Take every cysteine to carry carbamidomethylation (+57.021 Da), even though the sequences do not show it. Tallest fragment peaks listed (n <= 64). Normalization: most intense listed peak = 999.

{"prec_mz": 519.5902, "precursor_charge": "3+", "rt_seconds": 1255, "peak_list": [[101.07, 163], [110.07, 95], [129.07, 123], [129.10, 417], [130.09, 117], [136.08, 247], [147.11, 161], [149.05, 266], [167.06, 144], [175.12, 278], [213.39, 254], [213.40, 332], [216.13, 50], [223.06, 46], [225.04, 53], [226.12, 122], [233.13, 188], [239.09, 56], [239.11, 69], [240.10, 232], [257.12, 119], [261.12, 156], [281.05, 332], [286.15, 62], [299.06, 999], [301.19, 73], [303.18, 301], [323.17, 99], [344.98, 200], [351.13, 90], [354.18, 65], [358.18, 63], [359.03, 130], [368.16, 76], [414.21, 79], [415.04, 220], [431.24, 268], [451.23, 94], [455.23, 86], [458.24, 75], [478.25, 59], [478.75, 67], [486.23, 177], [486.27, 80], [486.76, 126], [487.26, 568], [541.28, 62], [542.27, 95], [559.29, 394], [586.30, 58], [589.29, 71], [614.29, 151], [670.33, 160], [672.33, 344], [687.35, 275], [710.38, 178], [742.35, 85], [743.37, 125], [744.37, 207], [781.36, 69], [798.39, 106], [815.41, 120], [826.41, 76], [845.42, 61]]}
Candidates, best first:
1) YPPQQQQQQQQR (near certain)
PTMs: none
Calculated monoisotopic mass: 1555.7492 Da
Explained intensity: 36%
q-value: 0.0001
Precursor neutral mass: 1555.749 Da
Matched peaks: 101.07 (imm. Q); 136.08 (imm. Y); 175.12 (y1); 233.13 (a2); 261.12 (b2); 286.15 (y2-NH3); 303.18 (y2); 323.17 (int. PPQ); 354.18 (int. PQQ); 358.18 (b3); 414.21 (y3-NH3); 431.24 (y3); 451.23 (int. PPQQ); 458.24 (a4); 486.23 (b4); 541.28 (y4-H2O); 542.27 (y4-NH3); 559.29 (y4); 586.30 (a5); 614.29 (b5); 670.33 (y5-NH3); 687.35 (y5); 742.35 (b6); 798.39 (y6-NH3); 815.41 (y6)

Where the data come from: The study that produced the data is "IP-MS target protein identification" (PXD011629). Sample details: material: SDS-PAGE gel band of immunoprecipitate; treatment: immunoprecipitation with monoclonal antibody; extract: antibody pull-down, in-gel digest. Digested with trypsin. Precursor fragmentation: HCD.